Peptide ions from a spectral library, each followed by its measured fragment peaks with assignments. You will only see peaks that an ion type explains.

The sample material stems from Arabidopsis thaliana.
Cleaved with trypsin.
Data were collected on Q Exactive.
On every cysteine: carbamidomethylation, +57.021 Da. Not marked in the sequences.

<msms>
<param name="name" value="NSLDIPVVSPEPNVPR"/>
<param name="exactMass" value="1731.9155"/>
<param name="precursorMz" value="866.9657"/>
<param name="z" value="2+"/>
<mz>1190.657 994.532 895.464 808.434 582.337 430.194 413.168 412.185 316.148 315.166 298.137 297.156 272.172 202.082 201.124 197.129 175.119 174.088 169.134</mz>
<rel>100 12 19 15 19 39 8 9 7 10 3 2 5 20 3 4 2 5 5</rel>
<ann>"y11" "y9" "y8" "y7" "y5" "b4" "b4-NH3" "b4-H2O" "SLD internal" "b3" "b3-NH3" "b3-H2O" "y2" "b2" "SL internal" "PV internal" "y1" "a2" "PV-CO internal"</ann>
</msms>
Certainty: secure